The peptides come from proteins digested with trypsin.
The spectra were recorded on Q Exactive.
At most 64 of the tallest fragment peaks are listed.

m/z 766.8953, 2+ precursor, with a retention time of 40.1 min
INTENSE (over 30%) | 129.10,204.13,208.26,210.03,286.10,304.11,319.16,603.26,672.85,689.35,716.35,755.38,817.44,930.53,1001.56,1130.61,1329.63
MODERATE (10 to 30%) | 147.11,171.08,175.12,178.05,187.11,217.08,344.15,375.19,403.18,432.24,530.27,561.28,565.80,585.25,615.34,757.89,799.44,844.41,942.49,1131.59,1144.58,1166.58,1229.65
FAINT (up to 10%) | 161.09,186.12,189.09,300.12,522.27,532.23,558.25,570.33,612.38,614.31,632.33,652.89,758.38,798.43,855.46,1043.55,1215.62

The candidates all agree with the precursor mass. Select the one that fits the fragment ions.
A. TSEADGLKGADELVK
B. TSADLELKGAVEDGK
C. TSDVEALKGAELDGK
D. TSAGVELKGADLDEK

C = TSDVEALKGAELDGK.

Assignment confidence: almost certain
Identified fragments:
ion	m/z
y(1)-H2O	129.10
y(1)	147.11
a(2)	161.09
b(2)-H2O	171.08
y(2)-H2O	186.12
y(2)-NH3	187.11
b(2)	189.09
y(2)	204.13
b(3)-H2O	286.10
b(3)	304.11
y(3)	319.16
internal-DVE	344.15
a(4)	375.19
b(4)	403.18
y(4)	432.24
b(5)	532.23
y(5)	561.28
y(11)++	565.80
b(6)-H2O	585.25
b(6)	603.26
y(6)-H2O	614.31
y(12)++	615.34
y(6)	632.33
y(13)++	672.85
y(7)	689.35
b(7)	716.35
precursor-H2O++	757.89
precursor-NH3++	758.38
y(8)-H2O	799.44
y(8)	817.44
y(9)	930.53
y(10)	1001.56
y(11)	1130.61